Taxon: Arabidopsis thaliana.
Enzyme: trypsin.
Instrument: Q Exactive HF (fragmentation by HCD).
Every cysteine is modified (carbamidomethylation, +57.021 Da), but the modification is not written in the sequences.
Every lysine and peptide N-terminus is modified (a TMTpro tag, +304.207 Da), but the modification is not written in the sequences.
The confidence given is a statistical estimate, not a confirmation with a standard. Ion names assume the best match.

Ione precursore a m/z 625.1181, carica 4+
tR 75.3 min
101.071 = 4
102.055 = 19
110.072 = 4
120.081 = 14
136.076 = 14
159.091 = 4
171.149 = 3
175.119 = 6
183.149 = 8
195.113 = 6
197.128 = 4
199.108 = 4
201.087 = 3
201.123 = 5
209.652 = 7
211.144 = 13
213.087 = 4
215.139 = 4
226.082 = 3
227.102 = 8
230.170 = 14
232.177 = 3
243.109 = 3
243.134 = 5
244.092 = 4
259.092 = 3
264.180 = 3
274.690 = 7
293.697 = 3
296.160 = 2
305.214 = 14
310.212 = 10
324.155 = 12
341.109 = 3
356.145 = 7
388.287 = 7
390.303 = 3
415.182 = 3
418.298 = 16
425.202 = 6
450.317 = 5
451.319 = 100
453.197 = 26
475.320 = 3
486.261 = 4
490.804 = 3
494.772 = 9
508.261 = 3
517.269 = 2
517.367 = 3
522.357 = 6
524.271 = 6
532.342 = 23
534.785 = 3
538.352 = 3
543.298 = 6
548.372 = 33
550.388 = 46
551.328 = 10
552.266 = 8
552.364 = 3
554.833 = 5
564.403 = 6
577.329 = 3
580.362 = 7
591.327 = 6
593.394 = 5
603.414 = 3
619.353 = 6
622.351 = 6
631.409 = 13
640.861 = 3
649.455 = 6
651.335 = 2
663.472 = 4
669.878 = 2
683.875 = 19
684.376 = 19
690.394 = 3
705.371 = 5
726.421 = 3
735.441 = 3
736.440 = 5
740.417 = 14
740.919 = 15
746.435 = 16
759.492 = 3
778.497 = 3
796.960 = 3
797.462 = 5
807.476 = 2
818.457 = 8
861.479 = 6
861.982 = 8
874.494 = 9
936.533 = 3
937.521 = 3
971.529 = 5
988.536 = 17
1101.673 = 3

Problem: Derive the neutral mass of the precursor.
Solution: Taking the proton mass 1.00728 off the m/z and then multiplying by 4 gives 2496.443 Da.

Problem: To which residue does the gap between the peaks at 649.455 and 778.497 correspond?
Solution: Difference 129.042, in line with glutamate (E) (residue mass 129.043).

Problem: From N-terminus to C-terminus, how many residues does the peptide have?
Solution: Residue count: 17.

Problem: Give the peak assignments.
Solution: 451.32 -> y1 +K | 550.39 -> y2 +V | 649.46 -> y3 +V | 778.50 -> y4 +E | 551.33 -> y7^2+ +PPE | 418.30 -> b1 +L | 532.34 -> b2 +N | 631.41 -> b3 +V | 746.44 -> b4 +D | 874.49 -> b5 +Q | 988.54 -> b6 +N | 390.30 -> a1 | 603.41 -> a3 | 310.21 -> internal PLV | 324.16 -> internal PPE | 356.15 -> internal PEE | 453.20 -> internal PPEE | 552.27 -> internal PPEEV | 651.34 -> internal PPEEVV | 101.07 -> Q immonium | 102.06 -> E immonium | 305.21 -> intact tag

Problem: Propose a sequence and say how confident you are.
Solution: LNVDQNPLVVPPEEVVK, almost certain, 99%

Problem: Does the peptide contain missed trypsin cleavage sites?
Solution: It has none.

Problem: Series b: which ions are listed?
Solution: b1, b2, b3, b4, b5 and b6.

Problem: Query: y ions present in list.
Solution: y1, y2, y3, y4 and y7.